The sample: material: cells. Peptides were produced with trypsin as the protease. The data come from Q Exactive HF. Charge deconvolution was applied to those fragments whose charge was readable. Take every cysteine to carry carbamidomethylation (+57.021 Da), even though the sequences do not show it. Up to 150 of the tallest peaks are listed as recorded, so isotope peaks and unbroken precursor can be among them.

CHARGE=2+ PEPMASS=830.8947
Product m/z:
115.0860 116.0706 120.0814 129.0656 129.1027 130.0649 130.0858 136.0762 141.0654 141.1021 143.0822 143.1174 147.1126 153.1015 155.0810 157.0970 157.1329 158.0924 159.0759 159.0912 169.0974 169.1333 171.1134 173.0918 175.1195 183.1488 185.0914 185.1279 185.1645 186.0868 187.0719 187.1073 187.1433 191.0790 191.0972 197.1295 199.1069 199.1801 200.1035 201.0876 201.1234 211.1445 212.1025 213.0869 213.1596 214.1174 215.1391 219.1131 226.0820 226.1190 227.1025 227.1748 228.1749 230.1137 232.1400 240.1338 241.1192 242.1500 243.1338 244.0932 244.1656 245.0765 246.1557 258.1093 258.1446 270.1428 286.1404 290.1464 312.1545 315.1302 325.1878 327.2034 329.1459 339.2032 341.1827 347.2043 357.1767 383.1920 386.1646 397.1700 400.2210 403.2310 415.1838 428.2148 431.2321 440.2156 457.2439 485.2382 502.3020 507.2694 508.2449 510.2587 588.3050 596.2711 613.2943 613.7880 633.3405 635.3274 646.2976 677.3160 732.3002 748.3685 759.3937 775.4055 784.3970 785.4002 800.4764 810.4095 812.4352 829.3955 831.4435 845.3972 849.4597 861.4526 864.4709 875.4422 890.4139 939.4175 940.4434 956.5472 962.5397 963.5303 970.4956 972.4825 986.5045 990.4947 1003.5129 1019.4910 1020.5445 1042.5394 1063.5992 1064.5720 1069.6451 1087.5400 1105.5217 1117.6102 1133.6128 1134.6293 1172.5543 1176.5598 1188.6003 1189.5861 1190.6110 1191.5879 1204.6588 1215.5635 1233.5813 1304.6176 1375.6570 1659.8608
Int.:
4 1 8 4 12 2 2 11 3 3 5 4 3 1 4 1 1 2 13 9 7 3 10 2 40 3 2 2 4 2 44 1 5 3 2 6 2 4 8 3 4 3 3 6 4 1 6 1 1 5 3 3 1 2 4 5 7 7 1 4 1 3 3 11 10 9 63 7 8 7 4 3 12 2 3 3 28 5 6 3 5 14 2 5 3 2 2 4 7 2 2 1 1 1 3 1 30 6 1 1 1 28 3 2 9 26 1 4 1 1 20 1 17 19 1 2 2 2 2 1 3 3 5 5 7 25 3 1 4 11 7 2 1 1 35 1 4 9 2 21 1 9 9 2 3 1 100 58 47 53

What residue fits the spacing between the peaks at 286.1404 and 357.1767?
The separation is 71.0363, consistent with alanine (A) at residue mass 71.0371.

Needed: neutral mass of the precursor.
1659.775 Da, from (m/z − 1.00728) × 2.

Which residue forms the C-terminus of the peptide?
Arginine (R).

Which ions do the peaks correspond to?
175.1195 → y1 +R
290.1464 → y2 +D
403.2310 → y3 +I
502.3020 → y4 +V
633.3405 → y5 +M
748.3685 → y6 +D
861.4526 → y7 +I
990.4947 → y8 +E
1105.5217 → y9 +D
1176.5598 → y10 +A
1233.5813 → y11 +G
1304.6176 → y12 +A
1375.6570 → y13 +A
187.0719 → b2 +DA
286.1404 → b3 +V
357.1767 → b4 +A
428.2148 → b5 +A
485.2382 → b6 +G
158.0924 → y1-NH3
972.4825 → y8-H2O
1215.5635 → y11-H2O
159.0759 → a2
258.1446 → a3
400.2210 → a5
457.2439 → a6
115.0860 → int(AA-CO)
129.0656 → int(AG)
143.0822 → int(AA)
143.1174 → int(AV-CO)
171.1134 → int(AV)
185.1645 → int(VI-CO)
200.1035 → int(AAG)
213.1596 → int(VI)
215.1391 → int(EI-CO)
242.1500 → int(AVA)
243.1338 → int(EI)
244.0932 → int(GAD)
245.0765 → int(DE)
315.1302 → int(AGAD)

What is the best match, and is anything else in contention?
#1 DAVAAGADEIDMVIDR (almost certain, 99%)

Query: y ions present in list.
y1, y2, y3, y4, y5, y6, y7, y8, y9, y10, y11, y12 and y13.

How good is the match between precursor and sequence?
Against the calculated m/z of 830.8960, the error is -1.5 ppm.